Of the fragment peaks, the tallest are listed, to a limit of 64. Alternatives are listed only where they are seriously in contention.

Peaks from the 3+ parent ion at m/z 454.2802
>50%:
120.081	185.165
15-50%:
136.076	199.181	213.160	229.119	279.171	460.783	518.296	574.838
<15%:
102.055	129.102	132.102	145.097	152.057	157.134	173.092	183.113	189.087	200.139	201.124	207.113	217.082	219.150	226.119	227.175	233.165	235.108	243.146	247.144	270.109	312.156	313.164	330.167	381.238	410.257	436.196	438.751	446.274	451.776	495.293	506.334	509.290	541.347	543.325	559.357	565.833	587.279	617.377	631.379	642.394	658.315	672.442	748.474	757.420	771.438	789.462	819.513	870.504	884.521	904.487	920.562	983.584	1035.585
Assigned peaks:
  132.102 y1 +L
  279.171 y2 +F
  506.334 y4 +KV
  748.474 y6 +NK
  819.513 y7 +A
  410.257 y7^2+
  920.562 y8 +T
  460.783 y8^2+
  1035.585 y9 +D
  518.296 y9^2+
  574.838 y10^2+ +L
  631.379 y11^2+ +L
  213.160 b2 +VL
  983.584 b9
  451.776 y8-H2O^2+
  509.290 y9-H2O^2+
  565.833 y10-H2O^2+
  185.165 a2
  145.097 internal TA-CO
  173.092 internal TA
  189.087 internal DT-CO
  199.181 internal LL-CO
  201.124 internal LD-CO
  217.082 internal DT
  219.150 internal VF-CO
  227.175 internal LL
  229.119 internal LD
  243.146 internal NK
  247.144 internal VF
  312.156 internal LDT-H2O
  330.167 internal LDT
  120.081 imm(F)
Peptide matches:
  VLLDTANKKVFL (high, 99%)
Molecular formula: C64H109N15O17 | Precursor error: +4.5 ppm | Matched intensity: 72% | Bond coverage: 10 of 11 | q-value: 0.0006 | Source protein: Asparagine synthetase [glutamine-hydrolyzing] (ASNS, P08243) | Position in protein: 124-135 | Taxon: Homo sapiens | Precursor neutral mass: 1359.819 Da | Stretches of unproven order: N7-K8

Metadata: Species of origin: Homo sapiens. The sample: strain: HAP1; material: cultured cells; extract: HLA class I immunopeptides (W6/32 immunoprecipitation). Protease treatment was omitted before the peptides were measured. The instrument was Q Exactive HF, and the fragmentation method was HCD.